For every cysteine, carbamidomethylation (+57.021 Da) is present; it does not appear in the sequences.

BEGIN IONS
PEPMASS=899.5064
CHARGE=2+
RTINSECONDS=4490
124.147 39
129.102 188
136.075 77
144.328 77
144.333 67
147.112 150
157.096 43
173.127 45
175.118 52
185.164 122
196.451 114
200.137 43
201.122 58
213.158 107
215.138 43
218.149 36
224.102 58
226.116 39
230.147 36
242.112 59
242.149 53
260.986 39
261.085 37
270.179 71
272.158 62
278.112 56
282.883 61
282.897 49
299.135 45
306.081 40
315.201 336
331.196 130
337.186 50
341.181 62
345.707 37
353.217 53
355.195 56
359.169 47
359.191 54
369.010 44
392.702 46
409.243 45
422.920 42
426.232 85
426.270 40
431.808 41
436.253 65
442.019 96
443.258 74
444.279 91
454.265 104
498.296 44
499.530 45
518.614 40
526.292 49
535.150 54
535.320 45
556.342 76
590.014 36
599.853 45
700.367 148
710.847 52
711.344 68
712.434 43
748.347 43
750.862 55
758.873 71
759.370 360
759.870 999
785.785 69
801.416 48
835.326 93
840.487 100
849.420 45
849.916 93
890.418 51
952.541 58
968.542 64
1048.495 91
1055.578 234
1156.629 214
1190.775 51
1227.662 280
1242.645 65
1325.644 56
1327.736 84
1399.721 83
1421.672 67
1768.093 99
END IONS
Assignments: y1+ +K = 147.112, y2+ +A = 218.149, y3+ +P = 315.201, y4+ +Q = 443.258, y5+ +L = 556.342, y7+ +GV = 712.434, y9+ +GA = 840.487, y10+ +Q = 968.542, y11+ +S = 1055.578, y12+ +T = 1156.629, y13+ +A = 1227.662, b2+ +VL = 213.158, b3+ +G = 270.179, y1-H2O+ = 129.102, y2-H2O+ = 200.137, y2-NH3+ = 201.122, y4-NH3+ = 426.232, b4-H2O+ = 353.217, b5-H2O+ = 454.265, a2+ = 185.164, int LGT = 272.158, int GTTV = 359.191
Proposed peptide: VLGTTVATSQGAGVLQPAK, probability 0.99
Modifications: none | Formula: C78H136N22O26 | Monoisotopic mass: 1796.9996 Da | Error: -0.8 ppm | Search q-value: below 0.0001 | Species: Sparus aurata | Residues the ladder does not order: V1-L2, T4-V6, G11-A12, G13-V14

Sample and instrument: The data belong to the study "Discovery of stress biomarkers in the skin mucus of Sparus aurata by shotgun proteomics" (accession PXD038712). Sample: Sparus aurata. Sample conditions: material: skin mucus; treatment: repeated net-handling. Enzyme: trypsin. Data acquired on Q Exactive.